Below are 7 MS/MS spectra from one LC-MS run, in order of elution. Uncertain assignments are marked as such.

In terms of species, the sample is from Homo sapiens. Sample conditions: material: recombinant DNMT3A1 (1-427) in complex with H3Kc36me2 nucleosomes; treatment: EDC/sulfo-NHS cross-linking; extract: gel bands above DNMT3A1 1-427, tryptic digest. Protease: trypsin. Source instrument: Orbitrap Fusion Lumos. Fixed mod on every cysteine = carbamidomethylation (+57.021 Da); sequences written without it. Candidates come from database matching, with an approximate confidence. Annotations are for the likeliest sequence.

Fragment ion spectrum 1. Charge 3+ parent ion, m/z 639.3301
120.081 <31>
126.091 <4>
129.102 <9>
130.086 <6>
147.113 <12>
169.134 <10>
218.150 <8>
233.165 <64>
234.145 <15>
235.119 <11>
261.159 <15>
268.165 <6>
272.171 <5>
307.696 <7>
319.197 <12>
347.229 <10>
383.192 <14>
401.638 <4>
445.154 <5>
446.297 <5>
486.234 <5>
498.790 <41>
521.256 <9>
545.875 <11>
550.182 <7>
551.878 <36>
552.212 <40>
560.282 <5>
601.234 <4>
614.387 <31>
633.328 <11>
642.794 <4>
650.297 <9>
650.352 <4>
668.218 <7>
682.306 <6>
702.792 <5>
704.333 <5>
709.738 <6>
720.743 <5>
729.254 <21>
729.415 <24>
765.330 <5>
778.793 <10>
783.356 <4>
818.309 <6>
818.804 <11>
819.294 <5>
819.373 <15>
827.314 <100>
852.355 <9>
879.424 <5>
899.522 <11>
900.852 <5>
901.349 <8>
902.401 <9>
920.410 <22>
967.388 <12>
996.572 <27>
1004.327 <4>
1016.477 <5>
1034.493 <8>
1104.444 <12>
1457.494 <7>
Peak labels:
y1 147.113
y2 234.145
y3 347.229
y4 446.297
y6 614.387
y6++ 307.696
y7 729.415
y8 899.522
y9 996.572
y9++ 498.790
b2 235.119
b5 560.282
b7 704.333
b9 920.410
y1-H2O 129.102
y1-NH3 130.086
b9-H2O 902.401
b12-H2O++ 642.794
p-H2O+++ 633.328
internal-PAV 268.165
internal-PK[Acetyl]D 383.192
internal-PK[Acetyl]DPAV 650.352
immonium K(ac)-NH3 126.091
Assignment: HPPVESGDTPK[Acetyl]DPAVISK - 90%
PTMs: acetylation on K11; Error: -0.1 ppm; Protein's organism: Homo sapiens; Residues the ladder does not order: H1-P2, P3-E5, S6-G7, D8-T9, P13-A14

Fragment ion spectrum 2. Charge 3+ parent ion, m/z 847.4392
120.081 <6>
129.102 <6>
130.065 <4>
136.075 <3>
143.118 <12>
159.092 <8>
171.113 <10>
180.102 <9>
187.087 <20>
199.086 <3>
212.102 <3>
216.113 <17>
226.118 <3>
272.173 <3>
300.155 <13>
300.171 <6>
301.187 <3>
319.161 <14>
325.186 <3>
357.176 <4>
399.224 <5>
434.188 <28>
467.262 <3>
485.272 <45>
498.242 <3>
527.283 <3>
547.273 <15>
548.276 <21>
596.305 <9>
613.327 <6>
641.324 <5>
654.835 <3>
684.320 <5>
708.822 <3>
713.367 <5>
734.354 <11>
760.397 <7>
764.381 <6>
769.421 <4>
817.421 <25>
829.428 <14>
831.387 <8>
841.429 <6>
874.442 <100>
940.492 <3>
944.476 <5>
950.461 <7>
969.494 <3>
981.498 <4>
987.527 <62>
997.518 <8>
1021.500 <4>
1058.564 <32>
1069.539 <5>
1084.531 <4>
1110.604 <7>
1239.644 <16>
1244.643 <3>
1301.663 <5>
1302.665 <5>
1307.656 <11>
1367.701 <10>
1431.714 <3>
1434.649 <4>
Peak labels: no assignments
Assignment: no peptide assigned

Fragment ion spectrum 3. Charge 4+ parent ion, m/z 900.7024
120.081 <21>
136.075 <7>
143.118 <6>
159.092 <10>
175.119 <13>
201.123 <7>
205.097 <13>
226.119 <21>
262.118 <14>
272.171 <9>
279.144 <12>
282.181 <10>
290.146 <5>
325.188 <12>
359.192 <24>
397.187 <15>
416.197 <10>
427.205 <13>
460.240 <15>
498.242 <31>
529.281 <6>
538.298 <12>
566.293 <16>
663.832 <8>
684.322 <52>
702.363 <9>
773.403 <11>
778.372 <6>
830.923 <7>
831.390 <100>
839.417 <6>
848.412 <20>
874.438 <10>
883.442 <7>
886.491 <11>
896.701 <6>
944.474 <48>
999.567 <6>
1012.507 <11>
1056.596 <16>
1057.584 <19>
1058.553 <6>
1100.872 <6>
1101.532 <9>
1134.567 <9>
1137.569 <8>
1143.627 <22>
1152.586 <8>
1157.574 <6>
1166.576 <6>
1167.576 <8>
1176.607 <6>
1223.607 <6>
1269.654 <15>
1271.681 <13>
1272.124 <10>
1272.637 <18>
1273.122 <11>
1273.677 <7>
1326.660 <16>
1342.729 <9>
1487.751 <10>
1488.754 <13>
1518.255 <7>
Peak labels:
y1 175.119
y2 290.146
y3 427.205
y4 498.242
y5 684.322
y6 831.390
y6++ 416.197
y7 944.474
y8++ 529.281
y11 1326.660
y11++ 663.832
y29+++ 1100.872
y31+++ 1167.576
b2 201.123
b5 566.293
b7 778.372
b21++ 1137.569
b24++ 1272.124
b24+++ 848.412
b3-H2O 282.181
b22-NH3++ 1157.574
a5 538.298
internal-PQ 226.119
internal-PQV 325.188
immonium F 120.081
immonium W 159.092
b24++ 13C 1272.637
Assignment: VTVEHPDKLE[Dehydrated]EKFPQVAATGDGPDIIFWAHDR - 10%; else VTVEHPDKLEE[Dehydrated]KFPQVAATGDGPDIIFWAHDR - 10%; else VTVEHPDKLEEKFPQVAATGD[Dehydrated]GPDIIFWAHDR - 10%; else VTVEHPDKLEEKFPQVAAT[Dehydrated]GDGPDIIFWAHDR - 5%
These differ only in where the modification sits.

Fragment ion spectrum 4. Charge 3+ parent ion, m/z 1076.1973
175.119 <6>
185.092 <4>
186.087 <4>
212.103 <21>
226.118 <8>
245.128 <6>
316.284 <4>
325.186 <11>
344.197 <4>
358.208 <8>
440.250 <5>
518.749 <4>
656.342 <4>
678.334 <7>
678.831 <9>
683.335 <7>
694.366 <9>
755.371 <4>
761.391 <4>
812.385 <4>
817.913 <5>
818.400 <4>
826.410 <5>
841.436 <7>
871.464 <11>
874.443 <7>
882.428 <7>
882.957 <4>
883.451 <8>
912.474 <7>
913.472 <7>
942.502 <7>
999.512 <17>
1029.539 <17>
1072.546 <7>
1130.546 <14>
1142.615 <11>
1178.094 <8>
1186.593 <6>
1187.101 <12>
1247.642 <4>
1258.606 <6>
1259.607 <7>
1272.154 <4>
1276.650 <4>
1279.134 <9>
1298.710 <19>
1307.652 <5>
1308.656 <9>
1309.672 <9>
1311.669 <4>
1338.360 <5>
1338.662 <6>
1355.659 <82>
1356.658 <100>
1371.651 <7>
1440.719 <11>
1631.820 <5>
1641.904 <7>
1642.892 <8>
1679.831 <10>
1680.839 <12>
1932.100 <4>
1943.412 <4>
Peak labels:
y1 175.119
y5 694.366
y6 841.436
y7 912.474
y8 999.512
y9 1130.546
y10 1258.606
y11 1355.659
y11++ 678.334
y14 1679.831
internal-PNI 325.186
y11++ 13C 678.831
y7 13C 913.472
y10 13C 1259.607
y11 13C 1356.658
y14 13C 1680.839
Assignment: [Acetyl]-IAATM[Oxidation]ENAQKGEIMPNIPQMSAFWYAVR isolated at M+1 - 40%; else IAATMENAQK[Acetyl]GEIM[Oxidation]PNIPQMSAFWYAVR isolated at M+1 - 25%; else IAATM[Oxidation]ENAQK[Acetyl]GEIMPNIPQMSAFWYAVR isolated at M+1 - 25%
These differ only in where the modification sits.
Protein's organism: Escherichia coli

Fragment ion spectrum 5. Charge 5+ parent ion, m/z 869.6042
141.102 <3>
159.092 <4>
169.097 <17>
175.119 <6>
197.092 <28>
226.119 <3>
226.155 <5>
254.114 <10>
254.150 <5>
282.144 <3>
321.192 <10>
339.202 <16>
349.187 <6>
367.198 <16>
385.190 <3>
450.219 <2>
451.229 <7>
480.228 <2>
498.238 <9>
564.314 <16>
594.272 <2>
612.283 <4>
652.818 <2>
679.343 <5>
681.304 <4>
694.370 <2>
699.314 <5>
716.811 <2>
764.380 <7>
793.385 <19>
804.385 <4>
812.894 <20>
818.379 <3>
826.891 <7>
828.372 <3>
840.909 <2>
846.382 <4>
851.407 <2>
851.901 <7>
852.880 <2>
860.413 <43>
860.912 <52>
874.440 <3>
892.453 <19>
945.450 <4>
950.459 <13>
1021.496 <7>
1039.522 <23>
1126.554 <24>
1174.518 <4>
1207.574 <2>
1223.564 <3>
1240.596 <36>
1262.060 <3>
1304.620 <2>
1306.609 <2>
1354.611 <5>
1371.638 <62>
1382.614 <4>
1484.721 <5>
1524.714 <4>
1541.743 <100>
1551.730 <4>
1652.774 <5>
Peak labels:
y4 450.219
y7 764.380
y8 950.459
y9 1021.496
y10 1207.574
y11 1304.620
y11++ 652.818
b12++ 716.811
Assignment: NK[Acetyl]HMNADTDYSIAEAAFNKGETAMTINGPWAWSNIDTSK isolated at M+2 - 25%; else NKHMNADTDYSIAEAAFNK[Acetyl]GETAMTINGPWAWSNIDTSK isolated at M+2 - 15%; else [Acetyl]-NKHMNADTDYSIAEAAFNKGETAMTINGPWAWSNIDTSK isolated at M+2 - 10%
These differ only in where the modification sits.

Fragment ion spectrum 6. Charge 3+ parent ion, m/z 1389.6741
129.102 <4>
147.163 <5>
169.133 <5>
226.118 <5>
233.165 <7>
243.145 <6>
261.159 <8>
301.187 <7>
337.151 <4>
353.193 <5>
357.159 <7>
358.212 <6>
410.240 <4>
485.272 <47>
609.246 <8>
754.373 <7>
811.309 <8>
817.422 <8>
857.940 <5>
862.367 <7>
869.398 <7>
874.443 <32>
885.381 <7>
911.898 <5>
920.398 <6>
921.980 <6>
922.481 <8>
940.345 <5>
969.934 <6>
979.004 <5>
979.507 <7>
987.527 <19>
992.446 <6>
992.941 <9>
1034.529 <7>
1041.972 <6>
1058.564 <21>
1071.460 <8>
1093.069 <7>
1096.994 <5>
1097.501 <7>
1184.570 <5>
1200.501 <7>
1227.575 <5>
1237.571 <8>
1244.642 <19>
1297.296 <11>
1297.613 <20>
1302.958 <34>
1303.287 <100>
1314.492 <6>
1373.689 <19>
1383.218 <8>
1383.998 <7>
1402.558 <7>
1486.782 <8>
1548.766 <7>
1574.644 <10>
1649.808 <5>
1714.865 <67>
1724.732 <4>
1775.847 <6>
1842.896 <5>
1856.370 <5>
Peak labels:
y3 301.187
y5 485.272
y8 817.422
y9 874.443
y10 987.527
y11 1058.564
y12 1244.642
y13 1373.689
y14 1486.782
y16 1714.865
y16++ 857.940
y17++ 921.980
y18++ 979.004
y26++ 1383.218
y29++ 1548.766
y31++ 1649.808
y33++ 1775.847
y36+++ 1302.958
b2 261.159
b3 358.212
b6 754.373
b7 869.398
b9 1071.460
b10 1200.501
b12 1402.558
b14 1574.644
b18++ 992.446
b19++ 1041.972
y1-H2O 129.102
y19-NH3++ 1034.529
b20-H2O++ 1096.994
b20-NH3++ 1097.501
a2 233.165
p-NH3+++ 1383.998
internal-QP 226.118
internal-NK 243.145
internal-PVC 357.159
internal-KAVE[Dehydrated] 410.240
internal-PVCHD 609.246
y17++ 13C 922.481
y18++ 13C 979.507
b18++ 13C 992.941
y36+++ 13C 1303.287
Assignment: LFPVCHDSDESDTAKAVE[Dehydrated]VQNKPMIEWALGGFQPSGPK - 80%; else LFPVCHDSDESDT[Dehydrated]AKAVEVQNKPMIEWALGGFQPSGPK - 5%
These differ only in where the modification sits.
Protein's organism: Homo sapiens

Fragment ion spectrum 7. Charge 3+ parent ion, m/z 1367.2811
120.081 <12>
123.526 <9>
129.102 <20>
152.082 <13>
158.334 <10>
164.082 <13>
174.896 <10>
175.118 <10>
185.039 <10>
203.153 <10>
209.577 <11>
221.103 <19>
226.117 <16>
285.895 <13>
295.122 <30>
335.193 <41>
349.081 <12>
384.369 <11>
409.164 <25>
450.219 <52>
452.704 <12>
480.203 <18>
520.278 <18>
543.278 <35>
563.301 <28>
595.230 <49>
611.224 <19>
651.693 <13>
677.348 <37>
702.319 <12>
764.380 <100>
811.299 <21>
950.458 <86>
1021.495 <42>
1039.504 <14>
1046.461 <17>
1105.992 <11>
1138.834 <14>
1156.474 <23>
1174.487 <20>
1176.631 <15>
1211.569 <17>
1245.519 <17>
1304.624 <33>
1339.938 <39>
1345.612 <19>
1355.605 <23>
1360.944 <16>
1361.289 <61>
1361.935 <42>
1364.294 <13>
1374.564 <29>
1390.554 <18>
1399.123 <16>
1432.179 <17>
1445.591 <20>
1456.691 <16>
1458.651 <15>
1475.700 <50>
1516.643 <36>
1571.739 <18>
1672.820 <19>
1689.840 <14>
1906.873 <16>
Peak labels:
y3 335.193
y4 450.219
y5 563.301
y6 677.348
y7 764.380
y8 950.458
y9 1021.495
y11 1304.624
y13 1475.700
y15 1689.840
b1 164.082
b2 295.122
b3 409.164
b4 480.203
b5 595.230
b7 811.299
b10 1174.487
b11 1245.519
b12 1374.564
b13 1445.591
b14 1516.643
b19++ 1046.461
y1-H2O 129.102
y13-NH3 1458.651
y14-NH3 1571.739
b10-H2O 1156.474
p-H2O+++ 1361.289
immonium F 120.081
Assignment: [Delta:H(2)C(2)]-HMNADTDYSIAEAAFNKGETAM[Oxidation]TINGPWAWSNIDTSK - 50%